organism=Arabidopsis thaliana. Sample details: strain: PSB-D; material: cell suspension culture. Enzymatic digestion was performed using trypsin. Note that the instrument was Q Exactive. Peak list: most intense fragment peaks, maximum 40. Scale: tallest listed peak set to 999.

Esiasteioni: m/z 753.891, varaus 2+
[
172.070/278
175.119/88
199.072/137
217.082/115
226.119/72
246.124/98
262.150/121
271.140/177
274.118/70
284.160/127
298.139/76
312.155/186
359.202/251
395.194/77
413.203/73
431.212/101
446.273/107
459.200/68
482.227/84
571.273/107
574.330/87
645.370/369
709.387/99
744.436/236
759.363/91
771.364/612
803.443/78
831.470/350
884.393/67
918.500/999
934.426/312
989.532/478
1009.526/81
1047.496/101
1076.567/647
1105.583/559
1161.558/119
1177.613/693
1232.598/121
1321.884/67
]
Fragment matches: 175.119 -> y1; 199.072 -> b2-H2O; 217.082 -> b2; 262.150 -> y2; 271.140 -> internal-AQA; 312.155 -> b3-H2O; 413.203 -> b4-H2O; 431.212 -> b4; 446.273 -> y4; 571.273 -> b6-H2O; 574.330 -> y5; 645.370 -> y6; 744.436 -> y7; 831.470 -> y8; 918.500 -> y9; 989.532 -> y10; 1076.567 -> y11; 1177.613 -> y12
Proposed peptides:
- ESITSASSVAQALSR [0.99]
Mods: none | Formula: C61H107N19O25 | Bonds covered: 12 of 14 | Observed mass: 1505.767 Da | Order taken from the database: E1-S2, A12-L13
Probable second peptide in the scan: SWANLYPEADPSR/2 at m/z 753.35, with 274.118 -> b2; 359.202 -> y3; 459.200 -> b4; 771.364 -> y7; 934.426 -> y8; 1161.558 -> y10; 1232.598 -> y11